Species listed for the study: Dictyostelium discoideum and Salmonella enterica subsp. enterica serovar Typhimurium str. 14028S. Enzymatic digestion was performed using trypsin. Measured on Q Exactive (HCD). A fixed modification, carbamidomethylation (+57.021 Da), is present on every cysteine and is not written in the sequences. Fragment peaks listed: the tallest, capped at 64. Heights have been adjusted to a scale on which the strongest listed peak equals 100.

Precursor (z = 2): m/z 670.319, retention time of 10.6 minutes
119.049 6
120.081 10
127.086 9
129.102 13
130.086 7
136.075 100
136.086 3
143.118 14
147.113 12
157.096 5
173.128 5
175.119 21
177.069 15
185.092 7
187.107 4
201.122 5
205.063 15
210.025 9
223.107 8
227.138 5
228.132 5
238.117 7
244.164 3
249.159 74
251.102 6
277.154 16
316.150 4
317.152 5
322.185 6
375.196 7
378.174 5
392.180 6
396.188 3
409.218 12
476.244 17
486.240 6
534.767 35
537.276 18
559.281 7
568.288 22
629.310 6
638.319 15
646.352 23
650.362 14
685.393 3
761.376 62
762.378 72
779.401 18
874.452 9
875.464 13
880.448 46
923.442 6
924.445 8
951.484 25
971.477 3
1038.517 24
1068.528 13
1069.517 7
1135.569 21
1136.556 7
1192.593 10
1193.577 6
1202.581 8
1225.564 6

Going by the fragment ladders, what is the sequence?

With m/z 670.319 and charge 2+, the precursor has a neutral mass of 1338.623 Da.

Take water plus a proton (19.018) as the start and read the y series from the C-terminus:
y1 175.119: +156.101 = R
y2 322.185: +147.066 = F
y3 409.218: +87.033 = S
y4 537.276: +128.058 = Q
y5 650.362: +113.086 = L/I
y6 779.401: +129.039 = E
y7 880.448: +101.047 = T
y8 951.484: +71.036 = A
y9 1038.517: +87.033 = S
y10 1135.569: +97.052 = P
y11 1192.593: +57.024 = G
How far from the last y ion to MH+? 147.04 = M(+15.99)

This spectrum was matched to M[+15.9949]GPSATEIQSFR, which has a computed mass of 1338.624 Da. The mass differences alone cannot distinguish L from I.

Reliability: 99%
Fragment matches: {"762.378": "y6-17", "880.448": "y7", "951.484": "y8", "1038.517": "y9", "568.288": "y10^2+", "175.119": "y1", "1135.569": "y10", "779.401": "y6", "537.276": "y4", "476.244": "y8^2+", "638.319": "precursor-64^2+", "177.069": "a2", "205.063": "b2", "650.362": "y5", "409.218": "y3", "1192.593": "y11", "120.081": "F immonium", "238.117": "b3-64", "559.281": "y10-18^2+", "322.185": "y2", "396.188": "b5-64"}